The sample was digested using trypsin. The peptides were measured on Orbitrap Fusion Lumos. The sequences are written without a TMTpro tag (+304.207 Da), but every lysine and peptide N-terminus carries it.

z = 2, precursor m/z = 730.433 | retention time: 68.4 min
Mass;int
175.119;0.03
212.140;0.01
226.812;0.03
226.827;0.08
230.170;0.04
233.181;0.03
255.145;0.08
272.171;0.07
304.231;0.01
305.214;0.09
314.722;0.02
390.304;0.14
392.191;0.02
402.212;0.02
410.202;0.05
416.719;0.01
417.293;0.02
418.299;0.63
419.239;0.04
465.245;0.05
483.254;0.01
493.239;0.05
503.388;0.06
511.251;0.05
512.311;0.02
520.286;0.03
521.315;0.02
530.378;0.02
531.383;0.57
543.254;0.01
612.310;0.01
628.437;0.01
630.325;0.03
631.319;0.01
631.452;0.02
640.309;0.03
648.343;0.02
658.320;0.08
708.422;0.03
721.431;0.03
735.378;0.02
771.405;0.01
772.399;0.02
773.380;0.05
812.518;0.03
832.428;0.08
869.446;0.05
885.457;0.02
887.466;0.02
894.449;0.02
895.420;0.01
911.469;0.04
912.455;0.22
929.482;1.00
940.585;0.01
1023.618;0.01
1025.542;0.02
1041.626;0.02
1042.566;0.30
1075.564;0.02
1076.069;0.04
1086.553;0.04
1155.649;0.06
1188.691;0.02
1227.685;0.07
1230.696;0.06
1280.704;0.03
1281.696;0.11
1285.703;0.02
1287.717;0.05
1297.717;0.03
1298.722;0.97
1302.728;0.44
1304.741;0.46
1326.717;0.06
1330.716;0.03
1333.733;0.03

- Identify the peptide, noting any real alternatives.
  LIPPSQTFPR
Estimated probability: 99%
Other possibilities: -

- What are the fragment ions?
  y1 175.119
y2-17 255.145
y2 272.171
tag ion 305.214
a1 390.304
y3-17 402.212
int PPSQ 410.202
y7(2+) 416.719
b1 418.299
y3 419.239
y8(2+) 465.245
a2 503.388
int PPSQT 511.251
y4 520.286
b2 531.383
b3 628.437
y5-17 631.319
y5 648.343
int PPSQTF 658.320
prec-18(2+) 721.431
y6 735.378
b5 812.518
y7 832.428
y8-18 911.469
y8-17 912.455
y8 929.482
b6 940.585
b7-18 1023.618
y9-17 1025.542
b7 1041.626
y9 1042.566
b8 1188.691

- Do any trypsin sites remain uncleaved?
  No site was missed.

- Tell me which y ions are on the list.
  y1, y2, y3, y4, y5, y6, y7, y8 and y9.

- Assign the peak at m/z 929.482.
  The peak at m/z 929.482 is y8: the last 8 residues (PPSQTFPR), charge 1+.